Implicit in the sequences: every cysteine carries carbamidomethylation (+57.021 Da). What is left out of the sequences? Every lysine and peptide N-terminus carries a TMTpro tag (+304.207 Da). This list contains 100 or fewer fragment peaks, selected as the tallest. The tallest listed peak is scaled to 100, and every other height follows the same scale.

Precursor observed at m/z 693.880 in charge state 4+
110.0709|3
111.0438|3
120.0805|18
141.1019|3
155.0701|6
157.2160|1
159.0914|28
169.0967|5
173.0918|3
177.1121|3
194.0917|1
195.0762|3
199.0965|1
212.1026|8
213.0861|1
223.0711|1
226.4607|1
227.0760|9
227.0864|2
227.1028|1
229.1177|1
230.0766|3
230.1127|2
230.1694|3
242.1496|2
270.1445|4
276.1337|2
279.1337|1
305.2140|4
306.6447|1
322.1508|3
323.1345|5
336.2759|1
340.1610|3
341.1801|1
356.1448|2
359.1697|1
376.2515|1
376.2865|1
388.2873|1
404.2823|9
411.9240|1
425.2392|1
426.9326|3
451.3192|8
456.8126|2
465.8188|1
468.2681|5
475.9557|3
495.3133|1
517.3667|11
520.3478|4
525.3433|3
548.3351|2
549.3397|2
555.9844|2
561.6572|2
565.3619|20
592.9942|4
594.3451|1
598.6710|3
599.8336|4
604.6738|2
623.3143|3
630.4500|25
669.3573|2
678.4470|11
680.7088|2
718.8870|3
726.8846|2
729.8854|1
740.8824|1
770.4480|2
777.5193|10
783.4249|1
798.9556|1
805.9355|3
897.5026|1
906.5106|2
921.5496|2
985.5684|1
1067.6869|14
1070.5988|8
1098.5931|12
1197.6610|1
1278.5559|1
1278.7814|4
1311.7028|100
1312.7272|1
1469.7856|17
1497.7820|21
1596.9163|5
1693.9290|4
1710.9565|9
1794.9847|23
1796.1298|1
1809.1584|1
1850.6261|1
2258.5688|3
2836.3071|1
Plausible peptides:
  VLLFQTQSPEEM[+15.9949]QGWINK: good, 90%
Calculated mass: 2771.4813 Da
Share of listed intensity explained: 28%
Cleavages seen: 8 of 17
From protein: Pleckstrin and Sec7 domain containing 3 (Psd3, A0A8I5Y8H6)
Taxon: Rattus norvegicus
Measured neutral mass: 2771.491 Da
Residues the ladder does not order: Q5-Q13, G14-W15
Peaks accounted for: {"imm(F)": 120.0805, "imm(W)": 159.0914, "tag ion": 305.2140, "internal PEE": 356.1448, "a1": 376.2865, "b1": 404.2823, "y1": 451.3192, "b2": 517.3667, "y2-NH3": 548.3351, "y2": 565.3619, "b3": 630.4500, "y3": 678.4470, "b4": 777.5193, "y5": 921.5496}

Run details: Organism: Rattus norvegicus. Recorded for this sample: material: primary neurons. Proteolysis: trypsin. For these measurements the instrument was Orbitrap Exploris 480. Peaks come from MaxQuant's processed lists, in which most multiply charged fragments are given as 1+.